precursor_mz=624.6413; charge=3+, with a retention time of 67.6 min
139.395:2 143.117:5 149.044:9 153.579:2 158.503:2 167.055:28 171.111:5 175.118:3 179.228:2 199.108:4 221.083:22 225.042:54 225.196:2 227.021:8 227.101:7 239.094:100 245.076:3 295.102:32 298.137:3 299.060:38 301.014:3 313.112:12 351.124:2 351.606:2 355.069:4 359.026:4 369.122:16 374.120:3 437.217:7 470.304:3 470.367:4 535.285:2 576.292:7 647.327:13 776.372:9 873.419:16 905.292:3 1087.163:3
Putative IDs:
#1 AVVEDEVSGLPEAAQMAR, probability 0.90
Chemical formula: C78H130N22O29S; Theoretical neutral mass: 1870.9095 Da; Precursor error: -4.0 ppm; Share of listed intensity explained: 15%; Bonds covered: 6 of 17; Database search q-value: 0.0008; Residues whose order the peaks leave open: A1-V2, V3-L10, A14-A17
Annotation: 175.118: y1, 576.292: y5, 647.327: y6, 776.372: y7, 873.419: y8, 437.217: y8++, 171.111: b2, 143.117: a2

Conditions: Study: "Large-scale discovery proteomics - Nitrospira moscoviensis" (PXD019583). Sample species: Nitrospira moscoviensis. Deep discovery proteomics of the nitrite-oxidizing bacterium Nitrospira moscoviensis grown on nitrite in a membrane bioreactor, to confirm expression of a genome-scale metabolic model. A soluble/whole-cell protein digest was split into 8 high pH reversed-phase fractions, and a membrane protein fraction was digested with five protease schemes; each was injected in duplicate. Sample conditions: run type: fraction series; strain: M-1; genome: NZ_CP011801.1; material: cells; medium: NOB mineral salts medium with nitrite; setting: membrane bioreactor, steady state; extract: soluble protein fraction, high pH reversed-phase fractionated; fraction: high pH fraction 2. Proteolysis: trypsin. Recorded on Q Exactive.